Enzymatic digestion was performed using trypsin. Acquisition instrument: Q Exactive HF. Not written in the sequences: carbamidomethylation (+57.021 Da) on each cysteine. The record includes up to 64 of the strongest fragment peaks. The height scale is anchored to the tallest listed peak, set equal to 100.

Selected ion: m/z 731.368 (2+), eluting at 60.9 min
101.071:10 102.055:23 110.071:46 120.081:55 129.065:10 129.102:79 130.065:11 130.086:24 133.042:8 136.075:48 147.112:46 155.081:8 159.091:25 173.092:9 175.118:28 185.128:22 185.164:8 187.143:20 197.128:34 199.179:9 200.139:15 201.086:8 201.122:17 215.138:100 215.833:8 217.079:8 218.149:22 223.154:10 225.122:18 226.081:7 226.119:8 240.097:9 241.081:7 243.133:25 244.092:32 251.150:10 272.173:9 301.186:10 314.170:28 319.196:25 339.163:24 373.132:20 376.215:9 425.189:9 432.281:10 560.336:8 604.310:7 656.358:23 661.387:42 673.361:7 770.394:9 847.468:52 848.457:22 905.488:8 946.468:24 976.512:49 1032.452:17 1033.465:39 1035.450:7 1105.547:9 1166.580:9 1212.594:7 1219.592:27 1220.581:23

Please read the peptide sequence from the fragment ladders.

Precursor: m/z 731.368; charge: 2+; neutral mass: 1460.721 Da.

Start at 19.018 (water plus a proton) and follow the y series from the C-terminus:
y1 147.112: +128.094 = K
y2 218.149: +71.037 = A
y3 319.196: +101.047 = T
y4 432.281: +113.085 = L/I
y5 560.336: +128.055 = Q
y6 661.387: +101.051 = T
y7 847.468: +186.081 = W
y8 976.512: +129.044 = E
y9 1105.547: +129.035 = E
y10 1219.592: +114.045 = N
MH+ minus the last y ion: 242.14 = a gap that may be E + L/I, or K + N (this step gives no order)

Putting the steps together: (242.14 Da)NEEWTQLTAK. This is not a full sequence. L is written for L/I.

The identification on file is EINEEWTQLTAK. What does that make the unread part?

242.14 Da is EI, whose residues add up to 242.127.
Peptide mass: 1460.715 Da (calculated).

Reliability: 99%
Fragment ions: 101.07 -> imm. Q, 102.06 -> a1, 129.10 -> y1-18, 130.09 -> y1-17, 147.11 -> y1, 155.08 -> internal-TA-18, 159.09 -> imm. W, 173.09 -> internal-TA, 200.14 -> y2-18, 201.12 -> y2-17, 215.14 -> a2, 218.15 -> y2, 225.12 -> b2-18, 226.08 -> internal-NE-18, 243.13 -> b2, 244.09 -> internal-NE, 301.19 -> y3-18, 319.20 -> y3, 339.16 -> b3-18, 373.13 -> internal-NEE, 432.28 -> y4, 560.34 -> y5, 661.39 -> y6, 847.47 -> y7, 976.51 -> y8, 1105.55 -> y9, 1219.59 -> y10